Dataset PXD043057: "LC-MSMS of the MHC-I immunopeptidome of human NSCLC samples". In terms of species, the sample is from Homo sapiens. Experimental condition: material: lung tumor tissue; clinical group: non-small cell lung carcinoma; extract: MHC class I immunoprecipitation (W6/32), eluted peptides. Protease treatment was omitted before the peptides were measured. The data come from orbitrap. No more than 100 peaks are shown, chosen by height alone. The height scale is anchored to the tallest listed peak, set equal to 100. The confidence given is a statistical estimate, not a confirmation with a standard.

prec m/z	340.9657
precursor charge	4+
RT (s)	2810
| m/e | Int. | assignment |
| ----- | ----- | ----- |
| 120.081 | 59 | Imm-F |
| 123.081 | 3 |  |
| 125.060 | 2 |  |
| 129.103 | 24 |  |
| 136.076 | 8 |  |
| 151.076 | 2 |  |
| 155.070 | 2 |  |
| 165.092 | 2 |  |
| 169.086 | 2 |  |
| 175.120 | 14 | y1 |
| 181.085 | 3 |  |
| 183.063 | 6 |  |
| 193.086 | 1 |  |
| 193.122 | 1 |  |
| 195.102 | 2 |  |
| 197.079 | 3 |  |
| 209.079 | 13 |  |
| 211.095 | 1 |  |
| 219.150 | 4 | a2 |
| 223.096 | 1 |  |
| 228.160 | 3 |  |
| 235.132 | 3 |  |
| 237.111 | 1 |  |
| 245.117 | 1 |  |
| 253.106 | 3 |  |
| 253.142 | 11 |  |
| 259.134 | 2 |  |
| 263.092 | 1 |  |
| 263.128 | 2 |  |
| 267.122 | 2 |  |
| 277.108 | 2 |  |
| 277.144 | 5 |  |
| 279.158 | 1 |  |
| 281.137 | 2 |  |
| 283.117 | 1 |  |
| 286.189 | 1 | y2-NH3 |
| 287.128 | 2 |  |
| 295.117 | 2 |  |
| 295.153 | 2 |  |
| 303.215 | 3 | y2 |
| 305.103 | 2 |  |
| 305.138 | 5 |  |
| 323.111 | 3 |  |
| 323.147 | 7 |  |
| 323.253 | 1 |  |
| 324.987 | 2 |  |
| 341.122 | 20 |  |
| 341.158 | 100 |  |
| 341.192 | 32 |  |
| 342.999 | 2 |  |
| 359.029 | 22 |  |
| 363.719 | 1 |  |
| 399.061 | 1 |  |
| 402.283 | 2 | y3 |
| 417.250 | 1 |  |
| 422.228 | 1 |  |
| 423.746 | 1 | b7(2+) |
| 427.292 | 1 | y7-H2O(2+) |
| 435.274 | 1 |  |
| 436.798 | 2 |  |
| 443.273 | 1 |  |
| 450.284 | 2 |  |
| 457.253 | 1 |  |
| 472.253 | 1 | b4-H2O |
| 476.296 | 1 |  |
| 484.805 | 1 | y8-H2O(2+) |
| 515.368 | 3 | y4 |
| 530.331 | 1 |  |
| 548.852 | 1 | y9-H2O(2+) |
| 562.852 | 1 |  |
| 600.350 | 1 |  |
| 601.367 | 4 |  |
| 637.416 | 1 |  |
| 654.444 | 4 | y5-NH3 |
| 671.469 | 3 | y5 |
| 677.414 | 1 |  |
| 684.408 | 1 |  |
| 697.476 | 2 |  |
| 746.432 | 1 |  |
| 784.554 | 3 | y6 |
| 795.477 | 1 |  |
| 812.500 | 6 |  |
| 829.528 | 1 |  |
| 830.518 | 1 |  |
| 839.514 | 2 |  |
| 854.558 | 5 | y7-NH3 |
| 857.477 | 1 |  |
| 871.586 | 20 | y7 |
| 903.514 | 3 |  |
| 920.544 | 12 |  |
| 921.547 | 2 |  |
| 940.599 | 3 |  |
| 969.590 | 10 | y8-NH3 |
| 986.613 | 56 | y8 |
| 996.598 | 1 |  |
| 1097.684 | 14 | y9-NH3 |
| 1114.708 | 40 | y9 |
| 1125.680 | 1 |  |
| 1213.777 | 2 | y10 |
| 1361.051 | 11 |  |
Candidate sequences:
1. FVKDSIRLVKR (confidence 0.99)
Mods: none | Precursor mass error: -1.0 ppm | Explained intensity: 39% | Backbone bonds with an ion: 10 of 10 | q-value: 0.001 | Protein: Protein transport protein Sec61 subunit gamma (SEC61G, P60059) | Species: Homo sapiens